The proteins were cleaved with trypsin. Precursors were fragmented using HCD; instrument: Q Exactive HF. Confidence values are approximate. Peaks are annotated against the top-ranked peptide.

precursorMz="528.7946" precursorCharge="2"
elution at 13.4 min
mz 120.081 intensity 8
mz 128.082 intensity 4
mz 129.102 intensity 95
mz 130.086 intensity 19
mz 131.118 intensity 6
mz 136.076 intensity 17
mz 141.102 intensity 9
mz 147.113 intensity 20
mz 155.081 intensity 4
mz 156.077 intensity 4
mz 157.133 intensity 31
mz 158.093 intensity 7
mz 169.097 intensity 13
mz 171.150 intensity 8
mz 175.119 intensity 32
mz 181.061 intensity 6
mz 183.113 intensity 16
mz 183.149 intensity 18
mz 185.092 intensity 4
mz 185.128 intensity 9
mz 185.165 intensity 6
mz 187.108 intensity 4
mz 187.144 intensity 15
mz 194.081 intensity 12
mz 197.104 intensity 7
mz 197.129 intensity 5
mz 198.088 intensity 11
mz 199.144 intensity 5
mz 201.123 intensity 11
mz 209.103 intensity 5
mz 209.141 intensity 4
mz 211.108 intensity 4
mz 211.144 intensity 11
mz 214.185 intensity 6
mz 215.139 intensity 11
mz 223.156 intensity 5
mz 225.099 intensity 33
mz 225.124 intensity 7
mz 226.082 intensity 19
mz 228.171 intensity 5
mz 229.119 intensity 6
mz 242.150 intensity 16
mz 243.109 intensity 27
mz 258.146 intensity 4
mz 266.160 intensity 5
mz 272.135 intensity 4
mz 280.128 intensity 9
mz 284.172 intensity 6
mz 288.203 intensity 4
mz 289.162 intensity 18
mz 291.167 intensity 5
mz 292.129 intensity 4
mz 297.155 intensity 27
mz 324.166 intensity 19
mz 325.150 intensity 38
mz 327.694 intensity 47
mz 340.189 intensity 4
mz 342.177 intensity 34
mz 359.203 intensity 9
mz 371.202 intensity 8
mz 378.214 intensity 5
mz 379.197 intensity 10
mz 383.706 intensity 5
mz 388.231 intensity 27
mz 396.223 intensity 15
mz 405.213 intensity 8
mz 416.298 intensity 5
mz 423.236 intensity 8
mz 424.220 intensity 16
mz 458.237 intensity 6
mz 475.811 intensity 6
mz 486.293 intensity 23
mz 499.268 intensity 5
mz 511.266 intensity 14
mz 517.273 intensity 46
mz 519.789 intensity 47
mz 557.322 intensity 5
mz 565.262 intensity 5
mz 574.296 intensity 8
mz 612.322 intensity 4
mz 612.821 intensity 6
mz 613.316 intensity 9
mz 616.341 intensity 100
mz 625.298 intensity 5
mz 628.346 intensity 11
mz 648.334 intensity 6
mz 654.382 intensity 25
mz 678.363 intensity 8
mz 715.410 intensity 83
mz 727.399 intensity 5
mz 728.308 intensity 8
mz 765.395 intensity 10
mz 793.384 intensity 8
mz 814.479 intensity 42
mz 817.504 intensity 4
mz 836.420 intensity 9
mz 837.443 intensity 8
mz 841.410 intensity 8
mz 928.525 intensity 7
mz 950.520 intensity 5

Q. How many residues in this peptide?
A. Residue count: 10.

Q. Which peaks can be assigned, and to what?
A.
mz,ion
616.341,y6
715.410,y7
519.789,parent-H2O²⁺
517.273,y5
814.479,y8
325.150,b3-NH3
342.177,b3
225.099,b2-H2O
175.119,y1
388.231,y4
243.109,b2
324.166,b3-H2O
226.082,b2-NH3
289.162,y3
424.220,b4-NH3
201.123,internal-VE-CO
371.202,y4-NH3
171.150,internal-VV-CO
423.236,b4-H2O
928.525,y9
158.093,y1-NH3
229.119,internal-VE
199.144,internal-VV
272.135,y3-NH3
211.108,internal-VE-H2O

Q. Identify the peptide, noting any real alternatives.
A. {"QNVVVEVGGR": 0.99}

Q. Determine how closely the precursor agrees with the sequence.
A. Calculated m/z: 528.7935; error: +2.2 ppm.

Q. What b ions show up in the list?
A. b2 and b3.

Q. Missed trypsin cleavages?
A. There are none.